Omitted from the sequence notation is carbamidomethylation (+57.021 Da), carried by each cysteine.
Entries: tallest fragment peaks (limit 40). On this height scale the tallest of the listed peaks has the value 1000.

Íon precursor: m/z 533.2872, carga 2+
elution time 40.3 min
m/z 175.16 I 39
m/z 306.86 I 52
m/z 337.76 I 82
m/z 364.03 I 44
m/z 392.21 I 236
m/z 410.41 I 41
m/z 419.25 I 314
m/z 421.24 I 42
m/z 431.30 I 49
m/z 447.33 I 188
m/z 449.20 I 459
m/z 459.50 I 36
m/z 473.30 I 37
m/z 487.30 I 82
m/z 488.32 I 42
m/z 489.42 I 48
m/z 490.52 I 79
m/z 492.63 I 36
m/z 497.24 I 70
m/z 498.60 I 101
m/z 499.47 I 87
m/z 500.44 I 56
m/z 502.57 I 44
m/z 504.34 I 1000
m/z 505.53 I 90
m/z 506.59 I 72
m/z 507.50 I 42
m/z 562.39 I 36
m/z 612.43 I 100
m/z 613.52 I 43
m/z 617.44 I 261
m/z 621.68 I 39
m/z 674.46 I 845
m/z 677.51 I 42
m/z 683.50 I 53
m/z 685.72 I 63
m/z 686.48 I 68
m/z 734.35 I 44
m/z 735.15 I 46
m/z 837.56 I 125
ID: unassigned

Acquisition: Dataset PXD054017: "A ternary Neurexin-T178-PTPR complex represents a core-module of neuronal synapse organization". The study's record names Mus musculus and Rattus norvegicus. Experimental condition: material: brain membrane fraction; treatment: affinity purification with anti-NLGN3; method: Orbitrap Elite, CID top10. Digest: trypsin. The data were collected using CID fragmentation. MS2 resolution: low (0.5 m/z tolerance).